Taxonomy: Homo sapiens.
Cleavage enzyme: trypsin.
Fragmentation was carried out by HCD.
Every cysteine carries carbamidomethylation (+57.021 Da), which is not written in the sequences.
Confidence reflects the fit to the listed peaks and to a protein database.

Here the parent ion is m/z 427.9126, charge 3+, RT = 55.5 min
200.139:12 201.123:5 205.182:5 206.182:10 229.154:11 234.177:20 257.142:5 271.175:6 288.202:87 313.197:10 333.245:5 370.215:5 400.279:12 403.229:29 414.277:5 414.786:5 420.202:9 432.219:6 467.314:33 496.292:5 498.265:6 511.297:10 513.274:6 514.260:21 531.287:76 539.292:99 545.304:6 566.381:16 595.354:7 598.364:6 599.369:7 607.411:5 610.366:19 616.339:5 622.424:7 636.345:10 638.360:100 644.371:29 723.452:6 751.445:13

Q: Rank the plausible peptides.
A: [+43.0058]-LRPEVLQDLR 0.99

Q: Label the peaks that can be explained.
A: y4-H2O^2+ 257.142; y2-NH3 271.175; y2 288.202; b2 313.197; y3 403.229; a4 511.297; y4-H2O 513.274; y4-NH3 514.260; y4 531.287; b4 539.292; b9-H2O^2+ 545.304; a5 610.366; b5 638.360; y5 644.371; a6 723.452; b6 751.445

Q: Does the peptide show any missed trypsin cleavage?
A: There are none.